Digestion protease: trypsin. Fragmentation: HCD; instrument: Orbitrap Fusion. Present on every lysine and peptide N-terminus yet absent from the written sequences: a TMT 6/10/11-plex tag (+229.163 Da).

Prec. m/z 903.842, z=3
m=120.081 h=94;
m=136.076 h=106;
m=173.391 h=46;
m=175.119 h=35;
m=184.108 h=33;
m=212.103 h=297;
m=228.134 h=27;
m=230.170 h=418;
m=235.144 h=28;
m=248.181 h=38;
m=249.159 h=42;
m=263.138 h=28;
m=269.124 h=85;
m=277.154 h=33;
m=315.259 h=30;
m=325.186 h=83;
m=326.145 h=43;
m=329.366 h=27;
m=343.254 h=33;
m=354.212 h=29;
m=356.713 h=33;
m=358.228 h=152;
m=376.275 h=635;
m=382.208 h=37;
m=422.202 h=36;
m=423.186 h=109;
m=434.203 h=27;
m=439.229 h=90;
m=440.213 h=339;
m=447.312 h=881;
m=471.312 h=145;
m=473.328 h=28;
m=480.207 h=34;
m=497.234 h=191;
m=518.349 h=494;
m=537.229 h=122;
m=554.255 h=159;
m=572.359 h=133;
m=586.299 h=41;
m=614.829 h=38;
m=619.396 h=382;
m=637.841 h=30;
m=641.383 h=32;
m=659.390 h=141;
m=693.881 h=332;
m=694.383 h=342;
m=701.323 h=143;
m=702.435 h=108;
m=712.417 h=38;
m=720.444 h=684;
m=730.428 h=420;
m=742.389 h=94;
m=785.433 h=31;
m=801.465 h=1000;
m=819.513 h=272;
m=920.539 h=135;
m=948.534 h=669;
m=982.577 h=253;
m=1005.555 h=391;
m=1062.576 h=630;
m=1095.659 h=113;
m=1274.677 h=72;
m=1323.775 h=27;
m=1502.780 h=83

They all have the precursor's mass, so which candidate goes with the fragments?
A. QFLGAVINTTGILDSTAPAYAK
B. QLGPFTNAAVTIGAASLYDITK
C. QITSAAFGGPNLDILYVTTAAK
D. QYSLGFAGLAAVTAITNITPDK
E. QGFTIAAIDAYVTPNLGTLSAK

QITSAAFGGPNLDILYVTTAAK, option C. Matched b and y ions per candidate: 3 for A, 3 for B, 18 for C, 2 for D and 3 for E.

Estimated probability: 99%
Peak labels: 376.275 [y1]; 447.312 [y2]; 518.349 [y3]; 619.396 [y4]; 720.444 [y5]; 819.513 [y6]; 982.577 [y7]; 1095.659 [y8]; 1323.775 [y10]; 358.228 [b1]; 471.312 [b2]; 572.359 [b3]; 659.390 [b4]; 730.428 [b5]; 801.465 [b6]; 948.534 [b7]; 1005.555 [b8]; 1062.576 [b9]; 702.435 [y5-18]; 641.383 [b4-18]; 712.417 [b5-18]; 920.539 [a7]; 184.108 [internal PN-28]; 212.103 [internal PN]; 228.134 [internal NL]; 235.144 [internal YV-28]; 249.159 [internal LY-28]; 263.138 [internal YV]; 269.124 [internal GPN]; 277.154 [internal LY]; 325.186 [internal PNL]; 326.145 [internal GGPN]; 382.208 [internal GPNL]; 440.213 [internal PNLD]; 120.081 [imm F]; 136.076 [imm Y]; 230.170 [intact tag]